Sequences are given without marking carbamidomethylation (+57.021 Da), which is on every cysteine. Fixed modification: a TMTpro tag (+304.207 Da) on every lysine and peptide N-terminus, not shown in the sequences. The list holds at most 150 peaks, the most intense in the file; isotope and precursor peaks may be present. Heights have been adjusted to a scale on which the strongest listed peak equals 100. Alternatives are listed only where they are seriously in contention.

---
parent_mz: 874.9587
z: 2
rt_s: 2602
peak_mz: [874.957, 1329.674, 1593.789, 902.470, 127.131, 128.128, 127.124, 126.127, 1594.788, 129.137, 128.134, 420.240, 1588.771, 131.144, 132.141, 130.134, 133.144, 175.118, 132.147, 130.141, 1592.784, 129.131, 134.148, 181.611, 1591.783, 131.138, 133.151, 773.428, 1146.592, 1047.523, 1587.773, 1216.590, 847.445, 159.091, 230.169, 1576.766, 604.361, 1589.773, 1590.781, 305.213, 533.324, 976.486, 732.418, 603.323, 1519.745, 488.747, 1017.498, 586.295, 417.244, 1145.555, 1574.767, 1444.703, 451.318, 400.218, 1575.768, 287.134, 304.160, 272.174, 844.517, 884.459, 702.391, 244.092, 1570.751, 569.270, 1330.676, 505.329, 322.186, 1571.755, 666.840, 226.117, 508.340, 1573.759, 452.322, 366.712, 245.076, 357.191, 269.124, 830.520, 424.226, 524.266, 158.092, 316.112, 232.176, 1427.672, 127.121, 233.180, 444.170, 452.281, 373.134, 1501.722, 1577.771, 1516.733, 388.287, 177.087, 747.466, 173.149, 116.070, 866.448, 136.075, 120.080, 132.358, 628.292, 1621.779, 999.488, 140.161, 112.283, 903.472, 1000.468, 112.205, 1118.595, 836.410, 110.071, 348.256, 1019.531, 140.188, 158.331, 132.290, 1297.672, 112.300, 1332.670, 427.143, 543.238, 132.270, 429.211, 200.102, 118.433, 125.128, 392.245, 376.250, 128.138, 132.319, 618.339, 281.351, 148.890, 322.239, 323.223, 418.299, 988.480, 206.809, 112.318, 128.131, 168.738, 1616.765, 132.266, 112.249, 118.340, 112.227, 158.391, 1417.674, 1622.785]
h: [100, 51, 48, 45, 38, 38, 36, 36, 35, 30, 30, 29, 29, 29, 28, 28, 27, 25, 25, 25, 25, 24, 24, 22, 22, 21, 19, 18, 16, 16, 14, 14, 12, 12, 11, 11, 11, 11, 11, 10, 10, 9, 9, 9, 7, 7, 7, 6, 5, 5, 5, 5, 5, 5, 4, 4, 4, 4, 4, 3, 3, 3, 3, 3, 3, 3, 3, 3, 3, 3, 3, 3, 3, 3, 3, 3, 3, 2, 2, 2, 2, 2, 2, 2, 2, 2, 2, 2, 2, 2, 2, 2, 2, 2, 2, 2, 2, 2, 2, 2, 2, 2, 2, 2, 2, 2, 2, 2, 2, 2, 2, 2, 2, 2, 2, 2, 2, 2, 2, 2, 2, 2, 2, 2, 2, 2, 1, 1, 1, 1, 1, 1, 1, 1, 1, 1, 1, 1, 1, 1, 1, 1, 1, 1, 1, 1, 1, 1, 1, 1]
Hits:
#1 DLAQDEAVWLER 99%
PTMs: only the fixed ones
Elemental formula: C71[13C]7H122N18[15N]2O25
Calculated monoisotopic mass: 1747.9066 Da
Precursor neutral mass: 1747.903 Da
Fragment assignments: 874.96: precursor^2+ | 1329.67: y11 | 902.47: y7 | 127.13: reporter ion | 128.13: reporter ion | 127.12: reporter ion | 126.13: reporter ion | 129.14: reporter ion | 128.13: reporter ion | 420.24: b1 | 131.14: reporter ion | 132.14: reporter ion | 130.13: reporter ion | 133.14: reporter ion | 175.12: y1 | 132.15: reporter ion | 130.14: reporter ion | 129.13: reporter ion | 134.15: reporter ion | 131.14: reporter ion | 133.15: reporter ion | 773.43: y6 | 1146.59: b8 | 1047.52: b7 | 1216.59: y10 | 847.45: b5 | 159.09: Imm-W | 604.36: b3 | 305.21: whole tag | 533.32: b2 | 976.49: b6 | 732.42: b4 | 603.32: y4 | 1017.50: y8 | 586.30: y4-NH3 | 417.24: y3 | 1145.56: y9 | 400.22: y3-NH3 | 287.13: y2-NH3 | 304.16: y2 | 884.46: y7-H2O | 702.39: y5 | 244.09: internal QD | 1330.68: y11 isotope | 505.33: a2 | 245.08: internal DE | 357.19: internal AVW | 158.09: y1-NH3 | 316.11: internal DEA | 127.12: reporter ion | 444.17: internal AQDE | 373.13: internal QDE | 866.45: precursor-NH3^2+ | 999.49: y8-H2O | 903.47: y7 isotope | 1000.47: y8-NH3 | 1118.60: a8 | 1019.53: a7 | 1332.67: b9 | 429.21: internal WLE | 200.10: internal AQ | 392.25: a1 | 128.14: reporter ion | 128.13: reporter ion

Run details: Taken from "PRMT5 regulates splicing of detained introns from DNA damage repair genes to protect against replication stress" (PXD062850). This one is from Homo sapiens. Sample conditions: material: Merkel cell carcinoma cells. Protease used: trypsin. Spectra were recorded on Orbitrap Eclipse using HCD fragmentation.